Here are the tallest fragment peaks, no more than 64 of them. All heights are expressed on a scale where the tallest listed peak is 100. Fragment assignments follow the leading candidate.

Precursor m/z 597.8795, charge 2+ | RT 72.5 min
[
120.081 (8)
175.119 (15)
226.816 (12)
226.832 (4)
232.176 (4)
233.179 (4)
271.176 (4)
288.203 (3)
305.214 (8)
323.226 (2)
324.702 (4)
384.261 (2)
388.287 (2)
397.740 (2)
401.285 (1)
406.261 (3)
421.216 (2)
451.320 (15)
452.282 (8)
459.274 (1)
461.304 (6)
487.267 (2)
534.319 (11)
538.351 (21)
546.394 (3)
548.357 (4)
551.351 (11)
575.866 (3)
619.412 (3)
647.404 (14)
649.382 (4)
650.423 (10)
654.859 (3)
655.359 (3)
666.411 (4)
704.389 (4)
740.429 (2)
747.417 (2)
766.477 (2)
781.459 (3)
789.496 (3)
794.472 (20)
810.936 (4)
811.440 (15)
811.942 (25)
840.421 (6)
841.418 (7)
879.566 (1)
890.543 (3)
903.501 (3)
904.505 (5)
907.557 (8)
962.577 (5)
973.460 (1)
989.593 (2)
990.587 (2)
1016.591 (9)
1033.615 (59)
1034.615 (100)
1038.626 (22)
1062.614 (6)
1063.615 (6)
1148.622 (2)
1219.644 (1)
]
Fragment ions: 120.081 = imm(F), 175.119 = y1, 271.176 = y2-17, 288.203 = y2, 305.214 = cleaved tag, 384.261 = y3-17, 401.285 = y3, 406.261 = b1, 534.319 = b2, 548.357 = y4, 619.412 = a3, 647.404 = b3, 766.477 = a4, 789.496 = y6, 794.472 = b4, 879.566 = a5, 907.557 = b5
Ranking:
1. [TMTpro]-TQIFIIR 99%
Modifications: a TMTpro tag on the N-terminus
Formula: C50[13C]7H96N12[15N]2O13
Calculated monoisotopic mass: 1193.7457 Da
Explained intensity: 21%
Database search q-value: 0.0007
Observed mass: 1193.744 Da
Stretches of unproven order: none

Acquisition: The sample was digested using trypsin. Measured on Orbitrap Fusion Lumos.